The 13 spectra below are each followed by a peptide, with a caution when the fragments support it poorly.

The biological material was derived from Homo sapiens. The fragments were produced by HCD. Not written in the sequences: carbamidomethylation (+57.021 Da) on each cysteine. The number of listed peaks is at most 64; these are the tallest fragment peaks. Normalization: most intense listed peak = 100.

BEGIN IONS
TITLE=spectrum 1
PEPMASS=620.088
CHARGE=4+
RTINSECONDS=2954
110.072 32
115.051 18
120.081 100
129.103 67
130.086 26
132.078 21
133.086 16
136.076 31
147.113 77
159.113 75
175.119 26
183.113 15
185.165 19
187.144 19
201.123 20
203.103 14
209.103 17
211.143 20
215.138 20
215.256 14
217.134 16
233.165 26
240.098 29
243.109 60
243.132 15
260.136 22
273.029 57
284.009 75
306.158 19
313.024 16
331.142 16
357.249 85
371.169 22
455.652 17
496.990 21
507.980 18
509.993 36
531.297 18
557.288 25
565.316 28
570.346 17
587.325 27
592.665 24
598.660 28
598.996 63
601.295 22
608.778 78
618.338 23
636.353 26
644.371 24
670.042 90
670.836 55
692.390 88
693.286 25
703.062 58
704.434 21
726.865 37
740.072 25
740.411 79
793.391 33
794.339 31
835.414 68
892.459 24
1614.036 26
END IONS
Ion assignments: 110.072 imm H, 115.051 b2, 120.081 imm F, 129.103 y1-18, 130.086 y1-17, 147.113 y1, 243.109 b3, 306.158 HAP internal, 357.249 y3, 371.169 b4, 531.297 y15^3+, 598.660 y17^3+, 636.353 y18^3+, 670.042 y19^3+, 692.390 y13^2+, 703.062 y20^3+, 704.434 y6
Possible identities:
1. GGQQVTLTTHAPFGLGAHFTVPLK	fairly high
Modified residues: none
Molecular formula: C114H177N31O31
Measured neutral mass: 2476.323 Da
Order taken from the database: H10-A11, P12-H18, F19-V21, P22-L23

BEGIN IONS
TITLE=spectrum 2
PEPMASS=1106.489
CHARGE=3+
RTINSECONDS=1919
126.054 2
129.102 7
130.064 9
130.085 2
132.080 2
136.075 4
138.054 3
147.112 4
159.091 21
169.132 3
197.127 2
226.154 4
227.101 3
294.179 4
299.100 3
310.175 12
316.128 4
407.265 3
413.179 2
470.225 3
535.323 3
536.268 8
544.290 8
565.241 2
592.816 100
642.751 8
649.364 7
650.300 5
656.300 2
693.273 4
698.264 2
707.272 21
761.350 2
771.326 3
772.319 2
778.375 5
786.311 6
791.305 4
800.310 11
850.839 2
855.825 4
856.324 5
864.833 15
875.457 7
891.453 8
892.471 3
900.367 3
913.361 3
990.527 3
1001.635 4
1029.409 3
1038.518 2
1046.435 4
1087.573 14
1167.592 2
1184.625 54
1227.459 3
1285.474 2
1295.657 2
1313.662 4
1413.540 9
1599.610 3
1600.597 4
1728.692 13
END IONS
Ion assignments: 129.102 y1-18, 130.085 y1-17, 136.075 imm Y, 147.112 y1, 159.091 imm W, 169.132 PV-28 internal, 197.127 PV internal, 226.154 KP internal, 227.101 PE internal, 294.179 PPV internal, 310.175 y2, 316.128 EW internal, 407.265 PPVI internal, 413.179 WEP internal, 470.225 KPED internal, 535.323 PPVIQ internal, 536.268 y4, 544.290 y9^2+, 592.816 y10^2+, 649.364 PPVIQN internal, 761.350 y6-17, 778.375 y6, 891.453 y7, 990.527 y8, 1087.573 y9, 1167.592 y10-17, 1184.625 y10, 1295.657 y11-18, 1313.662 y11
Possible identities:
1. (+43.01)-DAKKPEDWDEEMDGEWEPPVIQNPEYK	fairly high
Modified residues: carbamylation on the N-terminus
Molecular formula: C146H209N35O52S
Measured neutral mass: 3316.445 Da
Order taken from the database: D1-W16, Q22-N23, P24-E25

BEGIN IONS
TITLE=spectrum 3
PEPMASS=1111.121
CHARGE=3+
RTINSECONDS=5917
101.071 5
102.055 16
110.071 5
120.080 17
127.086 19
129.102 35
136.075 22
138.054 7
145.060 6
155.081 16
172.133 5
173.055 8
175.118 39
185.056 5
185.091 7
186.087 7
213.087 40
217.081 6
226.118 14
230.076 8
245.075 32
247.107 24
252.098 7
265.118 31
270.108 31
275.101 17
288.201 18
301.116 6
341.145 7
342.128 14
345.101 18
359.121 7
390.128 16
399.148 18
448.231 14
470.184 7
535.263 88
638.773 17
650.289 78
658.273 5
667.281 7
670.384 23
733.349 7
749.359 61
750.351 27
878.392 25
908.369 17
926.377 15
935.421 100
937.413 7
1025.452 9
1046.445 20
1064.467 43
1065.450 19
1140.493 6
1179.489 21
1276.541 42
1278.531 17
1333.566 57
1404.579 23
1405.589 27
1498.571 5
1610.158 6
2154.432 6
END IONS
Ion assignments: 101.071 imm Q, 102.055 a1, 120.080 imm F, 127.086 GP-28 internal, 136.075 imm Y, 145.060 DG-28 internal, 155.081 GP internal, 173.055 DG internal, 175.118 y1, 185.091 PD-28 internal, 186.087 GQ internal, 213.087 PD internal, 217.081 DE-28 internal, 226.118 AGP internal, 230.076 DGG internal, 245.075 DE internal, 265.118 a2, 270.108 GPD internal, 275.101 b2-18, 288.201 y2, 341.145 AGPD internal, 342.128 PDE internal, 345.101 DGGD internal, 359.121 DEN internal, 390.128 b3-18, 399.148 GPDE internal, 448.231 y3, 535.263 y4, 638.773 y11^2+, 650.289 y5, 658.273 y12-18^2+, 667.281 y12^2+, 749.359 y6, 878.392 y7, 908.369 b7-18, 926.377 b7, 935.421 y8, 1025.452 b8, 1046.445 y9-18, 1064.467 y9, 1179.489 y10, 1276.541 y11, 1333.566 y12
Possible identities:
1. EYDENKFVDEEDGGDGQAGPDEGEVDSCLR	high
Modified residues: only the fixed ones
Molecular formula: C135H199N37O60S
Measured neutral mass: 3330.341 Da
Order taken from the database: E1-F7, D9-A18

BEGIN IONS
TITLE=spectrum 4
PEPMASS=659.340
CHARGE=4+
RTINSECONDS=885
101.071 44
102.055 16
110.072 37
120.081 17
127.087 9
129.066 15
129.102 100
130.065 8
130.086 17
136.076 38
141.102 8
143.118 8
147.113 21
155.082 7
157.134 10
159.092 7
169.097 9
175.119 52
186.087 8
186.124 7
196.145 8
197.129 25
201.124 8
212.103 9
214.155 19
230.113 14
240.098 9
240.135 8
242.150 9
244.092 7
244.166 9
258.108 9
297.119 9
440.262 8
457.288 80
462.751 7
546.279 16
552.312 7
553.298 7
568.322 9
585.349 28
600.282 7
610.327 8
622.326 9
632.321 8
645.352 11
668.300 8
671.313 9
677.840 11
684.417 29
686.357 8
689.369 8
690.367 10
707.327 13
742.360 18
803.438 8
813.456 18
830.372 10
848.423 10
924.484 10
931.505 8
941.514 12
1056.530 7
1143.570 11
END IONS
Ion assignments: 101.071 a1, 102.055 imm E, 110.072 imm H, 127.087 PG-28 internal, 155.082 PG internal, 175.119 y1, 186.087 QG internal, 186.124 GK internal, 212.103 TQ-18 internal, 214.155 a2, 230.113 TQ internal, 240.098 QE-18 internal, 242.150 b2, 244.092 DQ internal, 258.108 QE internal, 440.262 y4-17, 457.288 y4, 462.751 y8-17^2+, 552.312 b5-18, 553.298 b5-17, 568.322 y5-17, 585.349 y5, 622.326 b11-18^2+, 677.840 y12-18^2+, 684.417 y6, 686.357 b12-18^2+, 689.369 b6-18, 690.367 b6-18 isotope, 742.360 y13-17^2+, 803.438 b7-17, 813.456 y7, 924.484 y8-17, 931.505 b8-17, 941.514 y8, 1056.530 y9, 1143.570 y10
Possible identities:
1. QLTQVHLQQGQQTSDQEVQPGKR with an M+1 precursor	fairly high
Modified residues: none
Molecular formula: C109H181N37O39
Measured neutral mass: 2633.331 Da (M+1 peak)
Order taken from the database: Q1-L2, T3-T13, P20-K22

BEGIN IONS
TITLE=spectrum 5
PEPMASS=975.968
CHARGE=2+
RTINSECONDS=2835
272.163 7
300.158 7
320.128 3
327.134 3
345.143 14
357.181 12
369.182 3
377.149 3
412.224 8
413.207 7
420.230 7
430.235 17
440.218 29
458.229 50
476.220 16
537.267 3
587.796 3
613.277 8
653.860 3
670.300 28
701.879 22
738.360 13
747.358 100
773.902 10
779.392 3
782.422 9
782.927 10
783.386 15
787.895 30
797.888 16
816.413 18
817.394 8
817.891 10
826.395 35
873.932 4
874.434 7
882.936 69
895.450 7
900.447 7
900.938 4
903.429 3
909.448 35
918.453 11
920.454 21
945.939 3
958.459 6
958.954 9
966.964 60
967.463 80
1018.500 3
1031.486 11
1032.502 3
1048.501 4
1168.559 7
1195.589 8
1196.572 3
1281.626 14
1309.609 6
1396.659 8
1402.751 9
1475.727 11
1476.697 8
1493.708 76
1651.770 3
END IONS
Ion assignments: 272.163 a3, 300.158 b3, 320.128 y2, 357.181 b4, 377.149 y3, 430.235 a5, 440.218 b5-18, 458.229 b5, 476.220 y4, 537.267 b6-18, 613.277 y5, 670.300 y6, 738.360 b14^2+, 747.358 y13^2+, 779.392 b15-17^2+, 783.386 y7, 787.895 b15^2+, 797.888 y14^2+, 816.413 b16^2+, 817.394 y15-18^2+, 817.891 y15-17^2+, 826.395 y15^2+, 873.932 y16-18^2+, 874.434 y16-17^2+, 882.936 y16^2+, 900.447 b17-18^2+, 900.938 b17-17^2+, 903.429 b9, 909.448 b17^2+, 920.454 y8, 966.964 parent-18^2+, 967.463 parent-17^2+, 1031.486 b10, 1048.501 y9, 1168.559 b11, 1195.589 y10, 1281.626 b12, 1309.609 y11, 1396.659 y12, 1475.727 b14, 1476.697 y13-17, 1493.708 y13, 1651.770 y15
Possible identities:
1. ADIGTPSNFQHIGHVGWD	high
Modified residues: none
Molecular formula: C87H123N25O27
Measured neutral mass: 1949.921 Da
Order taken from the database: A1-D2

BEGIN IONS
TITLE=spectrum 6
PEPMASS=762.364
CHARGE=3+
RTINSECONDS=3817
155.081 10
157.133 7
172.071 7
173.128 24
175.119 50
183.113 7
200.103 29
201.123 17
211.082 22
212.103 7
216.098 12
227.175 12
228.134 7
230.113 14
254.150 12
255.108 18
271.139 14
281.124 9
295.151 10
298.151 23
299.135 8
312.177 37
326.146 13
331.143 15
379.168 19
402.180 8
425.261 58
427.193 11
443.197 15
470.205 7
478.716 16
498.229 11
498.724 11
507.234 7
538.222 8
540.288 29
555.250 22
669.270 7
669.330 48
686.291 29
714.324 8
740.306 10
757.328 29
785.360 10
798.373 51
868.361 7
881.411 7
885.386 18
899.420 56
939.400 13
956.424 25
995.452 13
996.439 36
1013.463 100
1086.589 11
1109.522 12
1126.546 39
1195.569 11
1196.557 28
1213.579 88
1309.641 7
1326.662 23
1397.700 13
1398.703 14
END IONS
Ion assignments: 173.128 LS-28 internal, 175.119 y1, 183.113 LS-18 internal, 200.103 AQ internal, 201.123 LS internal, 216.098 NT internal, 228.134 LN internal, 230.113 a2, 271.139 AQA internal, 295.151 y2-17, 312.177 y2, 331.143 QMA internal, 402.180 MAQA internal, 425.261 y3, 498.229 y8-18^2+, 498.724 y8-17^2+, 507.234 y8^2+, 540.288 y4, 669.330 y5, 798.373 y6, 881.411 y7-18, 899.420 y7, 995.452 y8-18, 996.439 y8-17, 1013.463 y8, 1109.522 y9-17, 1126.546 y9, 1195.569 y10-18, 1196.557 y10-17, 1213.579 y10, 1309.641 y11-17, 1326.662 y11, 1397.700 y12, 1398.703 y12 isotope
Possible identities:
1. (+42.01)-NTATQMAQALSLNTEEDIHR	high
Modified residues: acetylation on the N-terminus
Molecular formula: C93H153N29O36S
Measured neutral mass: 2284.070 Da
Order taken from the database: N1-Q8

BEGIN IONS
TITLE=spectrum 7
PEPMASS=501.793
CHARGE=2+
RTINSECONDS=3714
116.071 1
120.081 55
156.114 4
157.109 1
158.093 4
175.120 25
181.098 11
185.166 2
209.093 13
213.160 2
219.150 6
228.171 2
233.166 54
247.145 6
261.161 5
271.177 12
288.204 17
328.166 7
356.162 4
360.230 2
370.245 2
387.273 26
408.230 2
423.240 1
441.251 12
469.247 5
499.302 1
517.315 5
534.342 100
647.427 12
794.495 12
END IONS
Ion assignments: 120.081 imm F, 157.109 y1-18, 158.093 y1-17, 175.120 y1, 181.098 a2, 185.166 VL-28 internal, 209.093 b2, 213.160 VL internal, 219.150 FV-28 internal, 233.166 FI-28 internal, 247.145 FV internal, 261.161 FI internal, 271.177 y2-17, 288.204 y2, 328.166 a3, 356.162 b3, 360.230 IFV internal, 370.245 y3-17, 387.273 y3, 408.230 FIF internal, 441.251 a4, 469.247 b4, 517.315 y4-17, 534.342 y4, 647.427 y5, 794.495 y6
Possible identities:
1. (-17.03)-QPFIFVLR	high
Modified residues: cyclisation to pyroglutamate on the N-terminus
Molecular formula: C51H75N11O10
Measured neutral mass: 1001.571 Da
Order taken from the database: Q1-P2

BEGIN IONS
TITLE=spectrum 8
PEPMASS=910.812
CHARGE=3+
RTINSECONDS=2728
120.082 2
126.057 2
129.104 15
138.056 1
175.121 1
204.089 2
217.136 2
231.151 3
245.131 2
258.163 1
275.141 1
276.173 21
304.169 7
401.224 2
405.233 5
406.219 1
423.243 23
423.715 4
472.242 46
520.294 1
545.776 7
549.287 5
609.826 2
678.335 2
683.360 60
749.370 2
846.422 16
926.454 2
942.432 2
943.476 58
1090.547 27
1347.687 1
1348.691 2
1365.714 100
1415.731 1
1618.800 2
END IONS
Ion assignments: 120.082 imm F, 175.121 y1, 217.136 FP-28 internal, 245.131 FP internal, 276.173 KF internal, 423.243 FKF internal, 423.715 y8^2+, 472.242 y9^2+, 520.294 FKFP internal, 545.776 y10^2+, 549.287 y5, 609.826 y11^2+, 678.335 y6, 683.360 b13^2+, 749.370 y7, 846.422 y8, 926.454 y9-17, 943.476 y9, 1090.547 y10, 1348.691 b13-17, 1365.714 parent^2+
Possible identities:
1. PNAN(+0.98)GSNVQLQLKFKFPPAEGVSMR	low
2. PN(+0.98)ANGSNVQLQLKFKFPPAEGVSMR	very low
3. PNANGSN(+0.98)VQLQLKFKFPPAEGVSMR	very low
4. PNANGSNVQLQ(+0.98)LKFKFPPAEGVSMR	very low
Measured neutral mass: 2729.414 Da

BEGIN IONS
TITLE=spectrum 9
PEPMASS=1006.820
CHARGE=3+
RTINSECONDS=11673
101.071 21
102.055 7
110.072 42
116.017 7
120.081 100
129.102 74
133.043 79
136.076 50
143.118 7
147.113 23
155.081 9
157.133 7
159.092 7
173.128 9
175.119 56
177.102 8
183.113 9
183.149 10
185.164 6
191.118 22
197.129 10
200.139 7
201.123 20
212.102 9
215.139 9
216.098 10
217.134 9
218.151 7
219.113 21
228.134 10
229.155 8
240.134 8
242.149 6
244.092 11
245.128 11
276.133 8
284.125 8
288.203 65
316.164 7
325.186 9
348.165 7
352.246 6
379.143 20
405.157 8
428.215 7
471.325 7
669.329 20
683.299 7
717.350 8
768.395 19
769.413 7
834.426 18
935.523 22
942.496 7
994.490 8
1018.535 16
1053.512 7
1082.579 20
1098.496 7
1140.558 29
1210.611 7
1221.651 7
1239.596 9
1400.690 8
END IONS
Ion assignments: 101.071 imm Q, 102.055 imm E, 110.072 imm H, 120.081 imm F, 133.043 imm C(cam), 175.119 y1, 191.118 a2, 219.113 b2, 288.203 y2, 316.164 PFA internal, 379.143 b3, 405.157 FCP internal, 428.215 ALEN internal, 669.329 y5, 768.395 y6, 1053.512 y9, 1140.558 y10
Possible identities:
1. AFCPFASSQVALENANAVSEGVVHEDLR with an M+1 precursor	fairly high
Modified residues: only the fixed ones
Molecular formula: C130H201N37O44S
Measured neutral mass: 3017.438 Da (M+1 peak)
Order taken from the database: A1-F2, P4-V18, E20-V22, H24-D26

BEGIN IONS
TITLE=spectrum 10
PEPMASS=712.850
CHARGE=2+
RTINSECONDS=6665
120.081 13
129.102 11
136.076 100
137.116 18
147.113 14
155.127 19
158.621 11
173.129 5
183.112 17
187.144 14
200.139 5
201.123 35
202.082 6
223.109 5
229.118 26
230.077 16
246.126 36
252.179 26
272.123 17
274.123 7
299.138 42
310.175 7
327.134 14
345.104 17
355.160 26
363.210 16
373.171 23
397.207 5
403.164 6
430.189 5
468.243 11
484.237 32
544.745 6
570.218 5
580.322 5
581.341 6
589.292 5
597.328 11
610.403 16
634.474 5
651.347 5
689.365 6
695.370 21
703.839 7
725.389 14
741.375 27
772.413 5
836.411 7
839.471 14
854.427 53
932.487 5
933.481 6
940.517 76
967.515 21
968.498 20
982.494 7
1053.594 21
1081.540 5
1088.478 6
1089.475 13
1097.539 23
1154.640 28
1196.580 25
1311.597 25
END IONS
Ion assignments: 129.102 y1-18, 136.076 imm Y, 147.113 y1, 201.123 a2, 229.118 b2, 310.175 y2, 345.104 DN(+0.98)N internal, 397.207 y3, 484.237 y4, 597.328 y5, 703.839 parent-18^2+, 725.389 y6, 836.411 y7-18, 854.427 y7, 967.515 y8, 1081.540 y9, 1196.580 y10, 1311.597 y11
Possible identities:
1. IDN(+0.98)NIEQISSYK	fairly high
2. IDNN(+0.98)IEQISSYK	very low
Modified residues: deamidation on N3
Molecular formula: C61H97N15O24
Measured neutral mass: 1423.685 Da
Order taken from the database: none

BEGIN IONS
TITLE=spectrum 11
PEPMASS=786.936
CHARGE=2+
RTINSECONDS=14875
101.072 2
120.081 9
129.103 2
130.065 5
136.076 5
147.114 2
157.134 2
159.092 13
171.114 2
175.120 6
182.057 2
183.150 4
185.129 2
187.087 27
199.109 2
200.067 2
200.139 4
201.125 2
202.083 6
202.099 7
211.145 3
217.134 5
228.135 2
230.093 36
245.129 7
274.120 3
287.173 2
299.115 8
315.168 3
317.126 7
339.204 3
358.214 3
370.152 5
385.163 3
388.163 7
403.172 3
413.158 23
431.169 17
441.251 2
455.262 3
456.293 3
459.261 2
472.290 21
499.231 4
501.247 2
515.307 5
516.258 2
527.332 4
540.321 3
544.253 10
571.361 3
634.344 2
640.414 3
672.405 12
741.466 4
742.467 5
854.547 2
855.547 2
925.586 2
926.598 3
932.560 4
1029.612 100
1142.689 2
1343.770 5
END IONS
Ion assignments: 120.081 imm F, 159.092 imm W, 175.120 y1, 183.150 IP-28 internal, 200.139 NI-28 internal, 201.125 TV internal, 202.083 SN internal, 202.099 a1, 211.145 IP internal, 217.134 PF-28 internal, 228.135 NI internal, 230.093 b1, 245.129 PF internal, 299.115 b2-18, 315.168 SNI internal, 317.126 b2, 358.214 y3-17, 403.172 a3, 413.158 b3-18, 431.169 b3, 455.262 y4-17, 459.261 PFIT internal, 472.290 y4, 515.307 y9^2+, 516.258 a4, 544.253 b4, 571.361 y5, 672.405 y6, 932.560 y8, 1029.612 y9, 1142.689 y10, 1343.770 y12
Possible identities:
1. (+43.01)-WSNIPFITVPLSR	high
Modified residues: carbamylation on the N-terminus
Molecular formula: C74H113N19O19
Measured neutral mass: 1571.857 Da
Order taken from the database: F6-I7, P10-S12
Further peaks fit a co-eluting peptide: ALSFLGFSAPTPIQALTLAPAIR (3+, m/z 785.79): 185.129 b2, 456.293 y4, 527.332 y5, 640.414 y6, 741.466 y7, 854.547 y8, 925.586 y9

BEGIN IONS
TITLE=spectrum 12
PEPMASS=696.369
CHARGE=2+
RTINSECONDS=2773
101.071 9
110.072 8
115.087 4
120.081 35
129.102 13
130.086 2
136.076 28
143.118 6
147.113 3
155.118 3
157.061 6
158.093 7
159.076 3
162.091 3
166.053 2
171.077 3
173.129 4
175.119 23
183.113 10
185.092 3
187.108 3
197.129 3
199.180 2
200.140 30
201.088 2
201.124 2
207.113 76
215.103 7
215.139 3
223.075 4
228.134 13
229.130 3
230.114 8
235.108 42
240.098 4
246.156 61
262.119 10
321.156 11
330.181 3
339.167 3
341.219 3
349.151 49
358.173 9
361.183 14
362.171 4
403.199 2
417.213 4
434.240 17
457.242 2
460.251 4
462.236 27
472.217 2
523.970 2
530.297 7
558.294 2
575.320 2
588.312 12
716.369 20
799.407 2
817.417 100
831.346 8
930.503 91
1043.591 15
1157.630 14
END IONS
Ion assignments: 101.071 imm Q, 120.081 imm F, 158.093 y1-17, 175.119 y1, 187.108 VD-28 internal, 197.129 IT-18 internal, 200.140 NI-28 internal, 207.113 a2, 215.103 VD internal, 215.139 IT internal, 228.134 NI internal, 229.130 y2-17, 230.114 TQ internal, 235.108 b2, 246.156 y2, 262.119 FN internal, 321.156 a3, 341.219 NII internal, 349.151 b3, 358.173 TQQ internal, 361.183 y3, 434.240 a4, 457.242 y8-17^2+, 460.251 y4, 462.236 b4, 558.294 b5-17, 575.320 b5, 588.312 y5, 716.369 y6, 799.407 y7-18, 817.417 y7, 930.503 y8, 1043.591 y9, 1157.630 y10
Possible identities:
1. SFNIITQQVDAR	high
Modified residues: none
Molecular formula: C60H98N18O20
Measured neutral mass: 1390.723 Da
Order taken from the database: S1-F2

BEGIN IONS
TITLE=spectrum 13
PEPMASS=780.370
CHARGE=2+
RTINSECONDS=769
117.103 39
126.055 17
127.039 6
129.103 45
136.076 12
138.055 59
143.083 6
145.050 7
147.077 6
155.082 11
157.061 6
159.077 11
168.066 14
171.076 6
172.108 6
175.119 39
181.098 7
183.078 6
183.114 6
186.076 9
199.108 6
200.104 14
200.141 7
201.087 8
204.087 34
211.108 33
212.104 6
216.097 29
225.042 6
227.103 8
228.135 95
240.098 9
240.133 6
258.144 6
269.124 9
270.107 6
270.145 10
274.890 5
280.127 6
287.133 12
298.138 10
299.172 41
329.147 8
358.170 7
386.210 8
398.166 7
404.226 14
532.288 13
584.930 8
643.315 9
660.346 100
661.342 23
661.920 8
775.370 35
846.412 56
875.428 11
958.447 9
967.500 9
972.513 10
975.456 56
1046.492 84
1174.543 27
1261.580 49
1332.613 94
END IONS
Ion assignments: 159.077 AS internal, 172.108 QA-28 internal, 175.119 y1, 183.078 AE-18 internal, 200.104 QA internal, 200.141 a2, 201.087 AE internal, 211.108 b2-17, 216.097 SQ internal, 228.135 b2, 299.172 b3, 329.147 QAE internal, 358.170 QQT internal, 386.210 b4, 404.226 y3, 532.288 y4, 643.315 y5-17, 660.346 y5, 775.370 y6, 846.412 y7, 975.456 y8, 1046.492 y9, 1174.543 y10, 1261.580 y11, 1332.613 y12
Possible identities:
1. VQASQAEADQQQTR	high
Modified residues: none
Molecular formula: C61H102N22O26
Measured neutral mass: 1558.725 Da
Order taken from the database: V1-Q2, Q12-T13